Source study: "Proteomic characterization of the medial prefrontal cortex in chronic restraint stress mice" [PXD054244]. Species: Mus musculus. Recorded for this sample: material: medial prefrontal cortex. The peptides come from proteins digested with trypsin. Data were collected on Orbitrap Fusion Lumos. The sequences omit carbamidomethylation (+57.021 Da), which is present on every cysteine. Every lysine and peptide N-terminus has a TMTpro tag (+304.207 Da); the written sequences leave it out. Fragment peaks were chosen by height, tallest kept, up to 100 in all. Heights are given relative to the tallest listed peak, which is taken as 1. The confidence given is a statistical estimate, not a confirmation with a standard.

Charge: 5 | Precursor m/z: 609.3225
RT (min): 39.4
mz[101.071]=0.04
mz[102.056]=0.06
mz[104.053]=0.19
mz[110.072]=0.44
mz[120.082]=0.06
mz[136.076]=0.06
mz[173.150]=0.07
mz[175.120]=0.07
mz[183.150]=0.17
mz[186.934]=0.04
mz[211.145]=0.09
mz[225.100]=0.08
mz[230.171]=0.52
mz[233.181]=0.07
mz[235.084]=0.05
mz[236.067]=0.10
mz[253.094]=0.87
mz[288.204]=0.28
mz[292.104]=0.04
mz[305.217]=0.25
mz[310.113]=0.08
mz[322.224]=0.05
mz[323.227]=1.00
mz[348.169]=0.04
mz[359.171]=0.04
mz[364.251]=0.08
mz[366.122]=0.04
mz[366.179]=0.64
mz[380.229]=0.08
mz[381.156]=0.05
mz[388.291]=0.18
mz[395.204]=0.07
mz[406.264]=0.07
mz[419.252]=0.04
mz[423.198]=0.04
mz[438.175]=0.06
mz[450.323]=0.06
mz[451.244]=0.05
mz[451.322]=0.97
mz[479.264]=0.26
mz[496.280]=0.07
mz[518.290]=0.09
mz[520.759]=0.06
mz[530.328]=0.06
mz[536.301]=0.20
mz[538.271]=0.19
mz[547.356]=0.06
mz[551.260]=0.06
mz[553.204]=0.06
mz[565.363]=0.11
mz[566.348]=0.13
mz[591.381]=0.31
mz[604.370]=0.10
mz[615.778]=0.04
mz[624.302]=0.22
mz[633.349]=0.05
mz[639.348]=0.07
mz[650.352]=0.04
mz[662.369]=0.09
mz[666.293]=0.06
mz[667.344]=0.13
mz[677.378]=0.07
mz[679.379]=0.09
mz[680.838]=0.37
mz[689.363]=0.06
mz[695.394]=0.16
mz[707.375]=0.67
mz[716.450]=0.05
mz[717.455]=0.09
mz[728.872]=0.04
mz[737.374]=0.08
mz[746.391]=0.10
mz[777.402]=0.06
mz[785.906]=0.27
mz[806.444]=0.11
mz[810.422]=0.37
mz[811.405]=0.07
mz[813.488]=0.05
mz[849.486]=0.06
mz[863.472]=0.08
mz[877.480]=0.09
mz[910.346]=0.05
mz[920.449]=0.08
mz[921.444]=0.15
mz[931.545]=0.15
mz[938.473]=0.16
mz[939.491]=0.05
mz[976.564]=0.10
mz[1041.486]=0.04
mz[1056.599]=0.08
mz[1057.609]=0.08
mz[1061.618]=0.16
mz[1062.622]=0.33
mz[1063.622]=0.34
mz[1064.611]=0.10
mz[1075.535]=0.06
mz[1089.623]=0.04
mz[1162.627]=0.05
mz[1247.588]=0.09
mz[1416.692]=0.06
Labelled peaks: 451.322: y1 +K, 566.348: y2 +D, 695.394: y3 +E, 810.422: y4 +D, 938.473: y5 +Q, 1075.535: y6 +H, 538.271: y6++, 1247.588: y8 +GD, 624.302: y8++, 680.838: y9++ +I, 737.374: y10++ +L, 785.906: y11++ +P, 677.378: y3-H2O, 921.444: y5-NH3, 615.778: y8-NH3++, 728.872: y10-NH3++, 777.402: y11-NH3++, 662.369: b10-H2O++, 310.113: int GDH, 423.198: int IGDH, 438.175: int GDHQ, 496.280: int PLIGD, 101.071: Q immonium, 102.056: E immonium, 104.053: M immonium, 110.072: H immonium, 305.217: whole tag
Proposed peptides:
1) DHIIEVVGSSMPLIGDHQDEDK (prob. 90%)
PTMs: only the fixed ones | Elemental formula: C119[13C]14H214N30[15N]4O44S | Calculated monoisotopic mass: 3041.5625 Da | Precursor mass error: +4.5 ppm | Explained intensity: 32% | Backbone bonds with an ion: 10 of 21 | Observed mass: 3041.576 Da